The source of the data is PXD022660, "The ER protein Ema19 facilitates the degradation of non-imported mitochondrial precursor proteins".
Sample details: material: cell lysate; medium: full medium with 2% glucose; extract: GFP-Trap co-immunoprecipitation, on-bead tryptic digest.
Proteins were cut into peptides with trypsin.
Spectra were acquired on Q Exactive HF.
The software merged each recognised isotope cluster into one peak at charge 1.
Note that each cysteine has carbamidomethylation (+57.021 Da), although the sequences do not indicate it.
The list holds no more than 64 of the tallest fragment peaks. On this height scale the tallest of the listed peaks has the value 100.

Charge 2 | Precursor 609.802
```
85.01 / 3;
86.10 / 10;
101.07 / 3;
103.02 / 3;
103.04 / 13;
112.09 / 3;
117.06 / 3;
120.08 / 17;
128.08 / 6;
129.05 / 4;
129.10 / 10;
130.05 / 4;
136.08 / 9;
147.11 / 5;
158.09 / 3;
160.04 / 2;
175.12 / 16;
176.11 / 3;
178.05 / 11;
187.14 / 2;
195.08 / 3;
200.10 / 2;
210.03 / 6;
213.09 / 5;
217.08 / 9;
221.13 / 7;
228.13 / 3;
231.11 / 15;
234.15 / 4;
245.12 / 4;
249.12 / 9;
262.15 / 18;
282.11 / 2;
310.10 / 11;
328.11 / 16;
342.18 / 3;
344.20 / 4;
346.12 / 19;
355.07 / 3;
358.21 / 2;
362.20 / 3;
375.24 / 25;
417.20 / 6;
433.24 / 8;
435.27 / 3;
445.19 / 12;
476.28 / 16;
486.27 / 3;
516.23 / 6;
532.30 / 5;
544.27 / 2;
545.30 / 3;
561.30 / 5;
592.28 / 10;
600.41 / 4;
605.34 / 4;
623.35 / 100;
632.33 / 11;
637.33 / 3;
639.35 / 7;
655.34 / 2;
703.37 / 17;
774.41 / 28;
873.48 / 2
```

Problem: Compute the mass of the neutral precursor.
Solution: Subtract 1.00728 from the m/z and multiply the result by 2: 1217.589 Da.

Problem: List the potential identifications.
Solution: [Acetyl]-STDVAAAQAQSK
Est. probability: 0.99

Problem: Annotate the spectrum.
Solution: y_8 at 774.41; b_3 at 346.12; y_7 at 703.37; b_3-H2O at 328.11; b_4 at 445.19; y_6 at 632.33; y_1-H2O at 129.10; y_4 at 433.24; b_5 at 516.23; a_4 at 417.20; y_1 at 147.11; b_2-H2O at 213.09; y_5 at 561.30; y_2 at 234.15; y_3-H2O at 344.20; b_1 at 130.05; y_3 at 362.20; internal-AAAQ at 342.18; imm Q at 101.07; y_5-NH3 at 544.27; y_9 at 873.48

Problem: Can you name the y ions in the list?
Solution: y1, y2, y3, y4, y5, y6, y7, y8 and y9.

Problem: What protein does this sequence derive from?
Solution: 26S proteasome complex subunit SEM1 (SEM1, O94742, Saccharomyces cerevisiae), residues 2 to 13.

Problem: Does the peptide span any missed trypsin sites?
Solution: None present.

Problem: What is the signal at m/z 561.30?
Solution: The ion at m/z 561.30 is y_5, corresponding to the last 5 residues (QAQSK), charge 1+.